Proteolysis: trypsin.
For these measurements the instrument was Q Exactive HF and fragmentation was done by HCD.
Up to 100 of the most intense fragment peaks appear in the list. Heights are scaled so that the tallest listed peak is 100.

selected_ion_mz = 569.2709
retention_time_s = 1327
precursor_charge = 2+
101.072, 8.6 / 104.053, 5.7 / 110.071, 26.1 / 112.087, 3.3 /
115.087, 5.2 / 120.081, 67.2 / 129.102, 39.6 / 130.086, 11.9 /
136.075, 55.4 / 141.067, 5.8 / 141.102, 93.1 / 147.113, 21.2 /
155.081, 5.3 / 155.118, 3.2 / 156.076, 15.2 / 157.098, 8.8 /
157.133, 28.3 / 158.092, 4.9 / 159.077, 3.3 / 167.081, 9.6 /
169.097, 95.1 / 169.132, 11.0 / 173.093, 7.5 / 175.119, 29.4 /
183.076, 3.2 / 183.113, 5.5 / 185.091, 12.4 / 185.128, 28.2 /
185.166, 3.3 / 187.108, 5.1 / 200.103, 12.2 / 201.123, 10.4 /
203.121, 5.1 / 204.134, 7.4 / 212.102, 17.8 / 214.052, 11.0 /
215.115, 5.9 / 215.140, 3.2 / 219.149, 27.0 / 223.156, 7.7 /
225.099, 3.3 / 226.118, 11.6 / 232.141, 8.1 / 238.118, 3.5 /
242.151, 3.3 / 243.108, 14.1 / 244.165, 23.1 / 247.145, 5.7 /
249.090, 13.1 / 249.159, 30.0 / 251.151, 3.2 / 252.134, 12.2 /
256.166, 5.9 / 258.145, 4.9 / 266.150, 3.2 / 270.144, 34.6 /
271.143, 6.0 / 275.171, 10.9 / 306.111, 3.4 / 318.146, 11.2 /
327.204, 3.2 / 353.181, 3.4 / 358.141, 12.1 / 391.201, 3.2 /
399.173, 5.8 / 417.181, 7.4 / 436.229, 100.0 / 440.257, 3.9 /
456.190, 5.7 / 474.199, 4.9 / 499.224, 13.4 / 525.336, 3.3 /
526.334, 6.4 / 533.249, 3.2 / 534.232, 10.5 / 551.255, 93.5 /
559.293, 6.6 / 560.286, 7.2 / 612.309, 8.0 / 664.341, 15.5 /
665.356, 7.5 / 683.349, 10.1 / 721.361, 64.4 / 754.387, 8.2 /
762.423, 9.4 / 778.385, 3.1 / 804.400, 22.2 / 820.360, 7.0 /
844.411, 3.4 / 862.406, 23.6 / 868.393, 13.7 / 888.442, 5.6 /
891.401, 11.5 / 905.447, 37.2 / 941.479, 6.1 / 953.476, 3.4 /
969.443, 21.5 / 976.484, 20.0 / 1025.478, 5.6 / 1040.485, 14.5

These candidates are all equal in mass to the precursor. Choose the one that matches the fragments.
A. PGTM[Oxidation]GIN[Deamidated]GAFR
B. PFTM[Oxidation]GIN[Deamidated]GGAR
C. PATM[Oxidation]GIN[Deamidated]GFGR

Choice C, PATM[Oxidation]GIN[Deamidated]GFGR.

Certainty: 0.99
Fragment matches: imm(M) at 104.053, imm(R-17) at 112.087, imm(F) at 120.081, a2 at 141.102, int AT-18 at 155.081, y1-17 at 158.092, b2 at 169.097, int AT at 173.093, y1 at 175.119, y2-17 at 215.115, y2 at 232.141, a3 at 242.151, int TM[Oxidation] at 249.090, b3-18 at 252.134, b3 at 270.144, int TM[Oxidation]G at 306.111, int M[Oxidation]GI at 318.146, b4-64 at 353.181, b4-18 at 399.173, b4 at 417.181, y4 at 436.229, b5-18 at 456.190, b5 at 474.199, y5-17 at 534.232, y5 at 551.255, y6 at 664.341, y7 at 721.361, y8-64 at 804.400, y8 at 868.393, y9-64 at 905.447, y9 at 969.443, y10-64 at 976.484, y10 at 1040.485